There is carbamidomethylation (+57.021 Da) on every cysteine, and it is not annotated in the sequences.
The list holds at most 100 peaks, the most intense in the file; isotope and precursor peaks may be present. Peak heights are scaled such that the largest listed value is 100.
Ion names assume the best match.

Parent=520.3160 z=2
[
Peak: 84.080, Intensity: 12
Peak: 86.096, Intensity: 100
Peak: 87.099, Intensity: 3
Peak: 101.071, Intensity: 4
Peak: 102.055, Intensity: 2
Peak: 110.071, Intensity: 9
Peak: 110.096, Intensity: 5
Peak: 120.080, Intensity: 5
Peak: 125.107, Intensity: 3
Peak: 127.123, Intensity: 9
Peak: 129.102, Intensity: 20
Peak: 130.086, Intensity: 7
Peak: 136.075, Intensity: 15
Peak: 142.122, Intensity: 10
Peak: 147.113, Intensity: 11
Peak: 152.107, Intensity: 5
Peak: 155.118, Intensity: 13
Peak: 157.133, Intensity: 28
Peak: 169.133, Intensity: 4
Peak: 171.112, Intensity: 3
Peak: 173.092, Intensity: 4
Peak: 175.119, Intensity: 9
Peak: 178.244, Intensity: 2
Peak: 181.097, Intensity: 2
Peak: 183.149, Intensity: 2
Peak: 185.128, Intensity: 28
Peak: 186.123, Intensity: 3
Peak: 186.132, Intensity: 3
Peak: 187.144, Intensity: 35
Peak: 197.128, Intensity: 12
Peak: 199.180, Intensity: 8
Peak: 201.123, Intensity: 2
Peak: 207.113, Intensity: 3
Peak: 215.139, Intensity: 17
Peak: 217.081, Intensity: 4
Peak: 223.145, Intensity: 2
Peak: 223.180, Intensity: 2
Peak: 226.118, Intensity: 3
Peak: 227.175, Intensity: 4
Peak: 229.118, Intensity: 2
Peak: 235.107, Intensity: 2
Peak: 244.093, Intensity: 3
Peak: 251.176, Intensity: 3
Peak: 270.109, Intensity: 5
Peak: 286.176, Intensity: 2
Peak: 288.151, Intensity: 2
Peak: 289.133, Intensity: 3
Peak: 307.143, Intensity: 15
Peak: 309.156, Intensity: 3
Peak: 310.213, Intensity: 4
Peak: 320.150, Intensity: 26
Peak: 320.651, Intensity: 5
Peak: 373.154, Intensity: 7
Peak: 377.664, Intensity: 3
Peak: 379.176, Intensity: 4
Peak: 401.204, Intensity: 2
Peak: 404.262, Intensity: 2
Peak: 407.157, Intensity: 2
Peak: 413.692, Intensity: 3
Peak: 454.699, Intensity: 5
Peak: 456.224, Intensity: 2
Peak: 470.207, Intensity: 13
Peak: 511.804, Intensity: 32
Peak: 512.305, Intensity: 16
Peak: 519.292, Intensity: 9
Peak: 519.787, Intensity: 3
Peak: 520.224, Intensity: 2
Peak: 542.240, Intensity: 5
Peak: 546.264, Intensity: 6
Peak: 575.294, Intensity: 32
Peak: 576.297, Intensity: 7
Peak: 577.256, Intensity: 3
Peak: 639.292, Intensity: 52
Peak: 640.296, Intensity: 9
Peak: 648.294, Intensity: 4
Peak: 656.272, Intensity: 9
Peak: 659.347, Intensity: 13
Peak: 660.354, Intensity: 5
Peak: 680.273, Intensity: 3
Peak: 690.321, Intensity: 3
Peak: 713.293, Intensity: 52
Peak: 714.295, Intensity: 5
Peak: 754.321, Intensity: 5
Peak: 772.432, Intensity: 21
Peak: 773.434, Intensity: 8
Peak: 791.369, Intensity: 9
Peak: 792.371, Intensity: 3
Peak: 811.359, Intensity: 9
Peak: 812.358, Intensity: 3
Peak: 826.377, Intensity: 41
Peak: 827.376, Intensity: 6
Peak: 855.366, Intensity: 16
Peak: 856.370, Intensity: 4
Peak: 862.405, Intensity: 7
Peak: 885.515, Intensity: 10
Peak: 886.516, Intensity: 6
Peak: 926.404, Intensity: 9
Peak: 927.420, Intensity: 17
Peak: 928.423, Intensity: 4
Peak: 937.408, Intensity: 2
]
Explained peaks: 84.08 is imm K-NH3; 86.10 is imm L/I; 87.10 is imm L/I iso1; 101.07 is imm Q; 102.06 is imm E; 127.12 is a1; 155.12 is b1; 175.12 is y1; 251.18 is b2-NH3; 511.80 is parent-NH3^2; 512.31 is parent-NH3^2 iso1; 546.26 is y4; 659.35 is y5; 660.35 is y5 iso1; 772.43 is y6; 773.43 is y6 iso1; 885.52 is y7; 886.52 is y7 iso1
Proposed sequence: [Delta:H(2)C(2)]-KLILNQER (40%); alternatively something else (60%)

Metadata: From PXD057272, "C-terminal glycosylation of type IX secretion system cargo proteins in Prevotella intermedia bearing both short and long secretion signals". This one is from Prevotella intermedia ATCC 25611 = DSM 20706. The study characterises C-terminal glycosylation and signal cleavage of type IX secretion system cargo proteins in Prevotella intermedia, which carry short or long C-terminal signal domains. Membrane and outer membrane vesicle fractions were partially deglycosylated, separated by SDS-PAGE into gel segments and analysed by LC-MS/MS; culture fluid proteins below 10 kDa were analysed to locate cleavage sites. Recorded for this sample: strain: ATCC 25611; medium: brain-heart infusion and tryptic soy broth with hemin, vitamin K and cysteine; time: 24 h growth. Digestion was done with trypsin. Instrument | Orbitrap Fusion Lumos.